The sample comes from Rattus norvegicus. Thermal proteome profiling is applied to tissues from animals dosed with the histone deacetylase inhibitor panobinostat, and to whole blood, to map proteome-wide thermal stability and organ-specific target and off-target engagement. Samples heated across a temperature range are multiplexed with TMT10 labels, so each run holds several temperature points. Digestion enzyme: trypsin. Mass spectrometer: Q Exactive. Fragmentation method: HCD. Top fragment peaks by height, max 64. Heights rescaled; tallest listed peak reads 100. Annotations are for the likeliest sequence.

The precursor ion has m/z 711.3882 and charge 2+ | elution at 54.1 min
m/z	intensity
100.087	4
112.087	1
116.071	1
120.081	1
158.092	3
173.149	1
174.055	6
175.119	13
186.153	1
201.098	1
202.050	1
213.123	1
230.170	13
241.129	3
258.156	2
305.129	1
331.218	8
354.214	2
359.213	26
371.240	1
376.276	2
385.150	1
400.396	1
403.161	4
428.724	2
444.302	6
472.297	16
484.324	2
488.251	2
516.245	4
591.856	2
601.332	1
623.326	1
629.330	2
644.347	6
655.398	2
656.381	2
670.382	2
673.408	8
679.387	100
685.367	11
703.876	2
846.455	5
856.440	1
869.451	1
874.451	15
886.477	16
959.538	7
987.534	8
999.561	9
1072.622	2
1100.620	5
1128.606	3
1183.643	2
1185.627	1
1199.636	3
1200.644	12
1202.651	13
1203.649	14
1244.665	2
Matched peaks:
ion	m/z
y1	175.119
b1	359.213
b2	472.297
b4	656.381
b5	874.451
b6	987.534
b7	1100.620
y1-NH3	158.092
y2-CH4SO	258.156
y2-NH3	305.129
y3-CH4SO	371.240
y4-CH4SO	484.324
y7-CH4SO	886.477
y8-CH4SO	999.561
b5-H2O	856.440
a1	331.218
a2	444.302
a5	846.455
a6	959.538
a7	1072.622
p-CH4SO^2	679.387
int. PSW[+31.9898]-H2O	385.150
int. PSW[+31.9898]	403.161
int. LPSW[+31.9898]	516.245
int. PSW[+31.9898]IL	629.330
imm. R-NH3	112.087
whole tag	230.170
Likeliest peptide: [+229.1629]-ELPSW[+31.9898]ILM[+15.9949]R (prob. 90%)
Modified residues: a TMT 6/10/11-plex tag on the N-terminus, dioxidation on W5 and oxidation on M8
Chemical formula: C61[13C]4H105N14[15N]O18S
Share of listed intensity explained: 70%
Order not fixed by the main ion series: P3-S4